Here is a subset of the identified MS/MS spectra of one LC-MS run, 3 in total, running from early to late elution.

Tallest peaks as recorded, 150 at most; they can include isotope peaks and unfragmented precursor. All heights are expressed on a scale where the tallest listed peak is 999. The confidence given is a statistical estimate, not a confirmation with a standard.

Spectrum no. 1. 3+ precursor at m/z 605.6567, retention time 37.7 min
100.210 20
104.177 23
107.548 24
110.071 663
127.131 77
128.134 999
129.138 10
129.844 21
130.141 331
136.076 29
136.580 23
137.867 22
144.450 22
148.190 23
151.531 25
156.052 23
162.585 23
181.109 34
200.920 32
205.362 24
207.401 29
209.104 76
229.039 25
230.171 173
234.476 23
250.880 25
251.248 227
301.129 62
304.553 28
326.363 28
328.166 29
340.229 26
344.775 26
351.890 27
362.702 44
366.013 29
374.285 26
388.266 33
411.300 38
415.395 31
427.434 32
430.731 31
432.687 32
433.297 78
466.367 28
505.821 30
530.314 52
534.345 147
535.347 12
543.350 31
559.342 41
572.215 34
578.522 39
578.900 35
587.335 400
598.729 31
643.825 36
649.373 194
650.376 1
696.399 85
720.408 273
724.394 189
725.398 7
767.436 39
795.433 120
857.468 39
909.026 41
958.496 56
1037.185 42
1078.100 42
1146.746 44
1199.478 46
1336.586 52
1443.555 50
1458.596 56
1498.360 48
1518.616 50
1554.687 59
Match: (+229.16)-VNSGHAYHADTGK(+229.16) (0.99)
Annotation:
- y2, 433.297
- y3, 534.345
- y4, 649.373
- y5, 720.408
- y6, 857.468
- b3, 530.314
- b4, 587.335
- b5, 724.394
- b5^2, 362.702
- b6, 795.433
- b7, 958.496
- a4, 559.342
- a5, 696.399
- a6, 767.436
- internal-HA-28, 181.109
- internal-HA, 209.104
- internal-YH, 301.129
- immonium H, 110.071
- immonium Y, 136.076
- cleaved tag, 230.171
- tag reporter, 127.131
- tag reporter, 128.134
- tag reporter, 129.138
- tag reporter, 130.141
- y3 13C, 535.347
- y4 13C, 650.376
- b5 13C, 725.398

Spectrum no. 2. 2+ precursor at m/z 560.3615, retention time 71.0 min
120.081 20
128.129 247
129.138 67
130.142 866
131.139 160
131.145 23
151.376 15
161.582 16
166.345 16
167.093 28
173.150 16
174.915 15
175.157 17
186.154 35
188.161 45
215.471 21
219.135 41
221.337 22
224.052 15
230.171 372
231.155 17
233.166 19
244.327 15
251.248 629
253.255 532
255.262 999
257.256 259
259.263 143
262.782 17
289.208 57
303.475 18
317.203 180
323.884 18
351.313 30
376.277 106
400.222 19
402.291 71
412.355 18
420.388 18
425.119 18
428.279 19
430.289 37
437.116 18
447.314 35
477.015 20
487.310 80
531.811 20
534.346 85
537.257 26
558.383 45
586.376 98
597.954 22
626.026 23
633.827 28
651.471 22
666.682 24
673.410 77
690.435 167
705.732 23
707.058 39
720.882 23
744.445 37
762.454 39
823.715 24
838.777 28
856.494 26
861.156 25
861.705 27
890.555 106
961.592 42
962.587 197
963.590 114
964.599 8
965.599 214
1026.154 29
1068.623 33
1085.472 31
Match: (+229.16)-SIGVSAK(+229.16) (0.95)
Annotation:
- y1, 376.277
- y2, 447.314
- y3, 534.346
- y5, 690.435
- b1, 317.203
- b2, 430.289
- b3, 487.310
- b4, 586.376
- b5, 673.410
- b6, 744.445
- a1, 289.208
- a2, 402.291
- a4, 558.383
- cleaved tag, 230.171
- tag reporter, 128.129
- tag reporter, 129.138
- tag reporter, 130.142
- tag reporter, 131.139
- tag reporter, 131.145

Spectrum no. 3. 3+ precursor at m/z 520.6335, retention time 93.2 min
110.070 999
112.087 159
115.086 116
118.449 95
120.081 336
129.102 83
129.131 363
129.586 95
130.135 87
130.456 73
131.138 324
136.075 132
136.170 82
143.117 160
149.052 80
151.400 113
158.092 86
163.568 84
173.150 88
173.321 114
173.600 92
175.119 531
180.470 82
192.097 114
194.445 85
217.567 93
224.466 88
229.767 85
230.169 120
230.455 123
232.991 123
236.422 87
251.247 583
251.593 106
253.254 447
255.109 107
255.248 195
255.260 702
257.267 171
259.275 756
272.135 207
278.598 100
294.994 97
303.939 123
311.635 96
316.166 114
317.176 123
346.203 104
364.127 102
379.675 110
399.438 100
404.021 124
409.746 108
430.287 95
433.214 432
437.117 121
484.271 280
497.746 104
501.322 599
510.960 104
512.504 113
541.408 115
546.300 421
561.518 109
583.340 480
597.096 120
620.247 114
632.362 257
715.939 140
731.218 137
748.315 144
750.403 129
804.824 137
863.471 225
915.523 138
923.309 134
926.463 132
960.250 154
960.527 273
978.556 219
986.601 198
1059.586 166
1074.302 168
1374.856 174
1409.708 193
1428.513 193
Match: (+229.16)-DRVPFAVIGSNR (0.99)
Annotation:
- y1, 175.119
- y4, 433.214
- y5, 546.300
- y8, 863.471
- y9, 960.527
- y10, 1059.586
- b6, 915.523
- y1-17, 158.092
- y2-17, 272.135
- b2-17, 484.271
- b3-17, 583.340
- internal-PFA, 316.166
- immonium R-17, 112.087
- immonium F, 120.081
- cleaved tag, 230.169
- tag reporter, 129.131
- tag reporter, 130.135
- tag reporter, 131.138

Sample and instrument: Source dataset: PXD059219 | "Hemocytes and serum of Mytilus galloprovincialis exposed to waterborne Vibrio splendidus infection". Sampled organism(s): Mytilus galloprovincialis. Sample conditions: run type: fraction series; material: hemocytes; tmt mix: 5 control and 5 Vibrio splendidus infected pools; fraction: high pH fraction 6. Proteolytic enzyme: trypsin. Instrument used: LTQ Orbitrap Elite.